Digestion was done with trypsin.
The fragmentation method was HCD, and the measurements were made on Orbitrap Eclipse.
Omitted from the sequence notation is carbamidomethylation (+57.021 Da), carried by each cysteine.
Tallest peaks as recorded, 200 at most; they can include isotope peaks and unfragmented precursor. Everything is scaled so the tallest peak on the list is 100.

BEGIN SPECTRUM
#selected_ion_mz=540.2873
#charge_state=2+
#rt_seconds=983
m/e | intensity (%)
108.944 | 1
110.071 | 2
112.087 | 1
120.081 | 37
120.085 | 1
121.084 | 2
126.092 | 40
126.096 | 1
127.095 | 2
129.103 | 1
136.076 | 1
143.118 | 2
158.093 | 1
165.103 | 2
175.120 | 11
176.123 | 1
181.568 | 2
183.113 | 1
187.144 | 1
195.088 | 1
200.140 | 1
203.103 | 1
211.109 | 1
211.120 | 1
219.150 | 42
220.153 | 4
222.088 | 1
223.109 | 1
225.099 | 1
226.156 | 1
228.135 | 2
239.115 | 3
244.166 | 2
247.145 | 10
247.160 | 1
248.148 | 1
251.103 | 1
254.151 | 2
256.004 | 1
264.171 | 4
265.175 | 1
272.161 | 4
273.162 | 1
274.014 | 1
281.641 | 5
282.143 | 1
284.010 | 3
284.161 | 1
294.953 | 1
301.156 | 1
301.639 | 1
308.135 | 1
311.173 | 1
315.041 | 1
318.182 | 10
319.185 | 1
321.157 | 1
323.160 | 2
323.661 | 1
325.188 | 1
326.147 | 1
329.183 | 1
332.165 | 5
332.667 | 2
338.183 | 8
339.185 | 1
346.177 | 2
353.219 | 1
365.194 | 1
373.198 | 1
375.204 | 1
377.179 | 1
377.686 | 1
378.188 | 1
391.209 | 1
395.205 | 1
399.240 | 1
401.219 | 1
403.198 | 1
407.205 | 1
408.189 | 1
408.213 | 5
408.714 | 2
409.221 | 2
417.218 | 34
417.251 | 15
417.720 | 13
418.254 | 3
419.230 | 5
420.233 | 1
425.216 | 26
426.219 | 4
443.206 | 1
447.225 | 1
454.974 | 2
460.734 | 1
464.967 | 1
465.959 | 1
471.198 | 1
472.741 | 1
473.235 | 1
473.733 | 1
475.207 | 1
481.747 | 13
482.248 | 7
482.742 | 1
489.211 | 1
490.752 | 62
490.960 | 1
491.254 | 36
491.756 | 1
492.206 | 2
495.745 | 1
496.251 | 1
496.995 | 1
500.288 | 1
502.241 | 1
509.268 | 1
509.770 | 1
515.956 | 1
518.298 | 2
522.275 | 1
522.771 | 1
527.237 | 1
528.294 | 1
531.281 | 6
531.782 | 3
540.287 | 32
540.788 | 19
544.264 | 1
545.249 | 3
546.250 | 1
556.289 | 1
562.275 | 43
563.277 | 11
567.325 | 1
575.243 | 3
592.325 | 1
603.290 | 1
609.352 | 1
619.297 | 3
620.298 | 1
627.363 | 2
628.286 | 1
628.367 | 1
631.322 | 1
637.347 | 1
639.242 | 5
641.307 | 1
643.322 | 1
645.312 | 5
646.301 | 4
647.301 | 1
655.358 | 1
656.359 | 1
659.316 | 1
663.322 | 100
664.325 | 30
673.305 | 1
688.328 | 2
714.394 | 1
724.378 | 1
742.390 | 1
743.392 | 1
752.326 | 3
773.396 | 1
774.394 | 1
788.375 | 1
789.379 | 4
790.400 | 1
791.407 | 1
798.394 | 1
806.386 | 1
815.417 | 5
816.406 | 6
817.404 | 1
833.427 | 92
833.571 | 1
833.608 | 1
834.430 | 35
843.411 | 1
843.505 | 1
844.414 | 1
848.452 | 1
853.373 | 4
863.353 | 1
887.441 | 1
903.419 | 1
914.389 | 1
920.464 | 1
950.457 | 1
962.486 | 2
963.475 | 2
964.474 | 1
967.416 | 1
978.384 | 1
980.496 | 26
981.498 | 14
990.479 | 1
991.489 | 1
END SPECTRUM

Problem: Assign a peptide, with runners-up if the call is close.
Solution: VFK(+42.01)THSYR (prob. 0.99)

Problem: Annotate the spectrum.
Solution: 663.322 y5 | 833.427 y6 | 490.752 y7(2+) | 562.275 y4 | 219.150 a2 | 126.092 immonium K(ac)-NH3 | 120.081 immonium F | 491.254 y7(2+) 13C | 834.430 y6 13C | 417.218 y6(2+) | 540.287 parent(2+) | 664.325 y5 13C | 980.496 y7 | 425.216 y3 | 540.788 parent(2+) 13C | 417.251 b3 | 981.498 y7 13C | 417.720 y6(2+) 13C | 481.747 y7-H2O(2+) | 563.277 y4 13C | 175.120 y1 | 318.182 internal FK(+42.01) | 247.145 b2 | 338.183 y2 | 482.248 y7-H2O(2+) 13C | 531.281 parent-H2O(2+) | 816.406 y6-NH3 | 645.312 y5-H2O | 408.213 y6-H2O(2+) | 815.417 y6-H2O | 281.641 y4(2+) | 332.165 y5(2+) | 419.230 internal FK(+42.01)T | 426.219 y3 13C | 220.153 a2 13C | 272.161 internal K(+42.01)T | 646.301 y5-NH3 | 531.782 parent-H2O(2+) 13C | 545.249 y4-NH3 | 418.254 b3 13C | 239.115 internal TH | 143.118 immonium K(ac) | 110.071 immonium H | 963.475 y7-NH3 | 408.714 y6-H2O(2+) 13C | 127.095 immonium K(ac)-NH3 13C | 121.084 immonium F 13C | 518.298 b4 | 323.160 y5-H2O(2+) | 254.151 internal K(+42.01)T-H2O | 627.363 a5 | 244.166 internal K(+42.01)T-CO | 409.221 internal K(+42.01)TH | 962.486 y7-H2O | 332.667 y5(2+) 13C | 326.147 internal THS | 496.251 internal K(+42.01)THS | 655.358 b5 | 817.404 y6-NH3 13C | 339.185 y2 13C | 742.390 b6 | 401.219 internal FK(+42.01)T-H2O | 500.288 b4-H2O | 637.347 b5-H2O | 319.185 internal FK(+42.01) 13C | 544.264 y4-H2O | 282.143 y4(2+) 13C | 556.289 internal FK(+42.01)TH | 248.148 b2 13C | 158.093 y1-NH3 | 399.240 b3-H2O | 724.378 b6-H2O | 211.120 internal TH-CO | 407.205 y3-H2O | 546.250 y4-NH3 13C | 964.474 y7-NH3 13C | 647.301 y5-NH3 13C | 225.099 internal HS | 420.233 internal FK(+42.01)T 13C | 321.157 y2-NH3 | 391.209 internal K(+42.01)TH-H2O | 136.076 immonium Y | 251.103 internal SY | 408.189 y3-NH3 | 323.661 y5-H2O(2+) 13C | 887.441 b7-H2O | 656.359 b5 13C | 489.211 internal THSY | 743.392 b6 13C | 112.087 immonium R-NH3 | 273.162 internal K(+42.01)T 13C | 491.756 y7(2+) 13C2 | 223.109 internal SY-CO | 308.135 internal THS-H2O | 176.123 y1 13C | 714.394 a6 | 628.367 a5 13C
Likely also present: LNTIM(+15.99)DSDR/2 at m/z 540.76, with 228.135 b2 | 329.183 b3 | 377.179 y3 | 492.206 y4 | 639.242 y5 | 752.326 y6 | 853.373 y7 | 967.416 y8